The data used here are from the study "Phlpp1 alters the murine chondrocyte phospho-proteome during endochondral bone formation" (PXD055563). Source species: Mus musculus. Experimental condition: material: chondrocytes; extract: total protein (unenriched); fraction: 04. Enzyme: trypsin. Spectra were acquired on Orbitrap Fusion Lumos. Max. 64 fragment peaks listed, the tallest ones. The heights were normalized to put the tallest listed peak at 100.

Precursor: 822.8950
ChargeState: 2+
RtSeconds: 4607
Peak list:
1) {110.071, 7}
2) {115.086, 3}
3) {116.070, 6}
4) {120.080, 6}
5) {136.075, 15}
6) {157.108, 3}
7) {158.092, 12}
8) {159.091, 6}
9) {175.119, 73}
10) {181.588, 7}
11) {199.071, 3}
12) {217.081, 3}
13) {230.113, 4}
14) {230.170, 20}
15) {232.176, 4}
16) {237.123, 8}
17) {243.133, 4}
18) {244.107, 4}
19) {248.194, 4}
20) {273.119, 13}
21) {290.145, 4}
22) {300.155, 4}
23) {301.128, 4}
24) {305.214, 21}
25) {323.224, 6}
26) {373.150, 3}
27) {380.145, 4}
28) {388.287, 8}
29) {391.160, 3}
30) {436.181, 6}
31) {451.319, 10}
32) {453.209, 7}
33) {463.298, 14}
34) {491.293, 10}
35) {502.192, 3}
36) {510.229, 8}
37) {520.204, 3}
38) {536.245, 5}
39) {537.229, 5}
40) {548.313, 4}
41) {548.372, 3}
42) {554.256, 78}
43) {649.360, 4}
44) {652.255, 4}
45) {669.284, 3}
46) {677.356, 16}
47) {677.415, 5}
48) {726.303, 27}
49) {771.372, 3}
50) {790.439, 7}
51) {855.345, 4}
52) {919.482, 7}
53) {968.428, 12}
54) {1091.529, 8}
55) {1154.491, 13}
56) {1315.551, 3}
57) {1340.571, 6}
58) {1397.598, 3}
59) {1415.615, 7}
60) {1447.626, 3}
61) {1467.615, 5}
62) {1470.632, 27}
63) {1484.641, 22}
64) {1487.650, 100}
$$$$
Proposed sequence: (tmtpro)-WGELEGDTYDR
Match probability: 0.99
Modified residues: a TMTpro tag on the N-terminus; Elemental formula: C66[13C]7H106N16[15N]2O25; Protein: 5-cytosine rRNA methyltransferase NSUN4 (Nsun4, Q9CZ57); Location: 238-248; Organism: Mus musculus; Neutral mass: 1643.775 Da
Ions assigned:
m/z 175.119: y1
m/z 290.145: y2
m/z 453.209: y3
m/z 554.256: y4
m/z 669.284: y5
m/z 726.303: y6
m/z 855.345: y7
m/z 968.428: y8
m/z 1154.491: y10
m/z 491.293: b1
m/z 548.313: b2
m/z 677.356: b3
m/z 790.439: b4
m/z 919.482: b5
m/z 1091.529: b7
m/z 157.108: y1-H2O
m/z 158.092: y1-NH3
m/z 273.119: y2-NH3
m/z 436.181: y3-NH3
m/z 536.245: y4-H2O
m/z 537.229: y4-NH3
m/z 652.255: y5-NH3
m/z 463.298: a1
m/z 649.360: a3
m/z 199.071: int. DT-H2O
m/z 217.081: int. DT
m/z 243.133: int. EL
m/z 300.155: int. GEL
m/z 380.145: int. DTY
m/z 136.075: Imm-Y
m/z 159.091: Imm-W
m/z 305.214: intact tag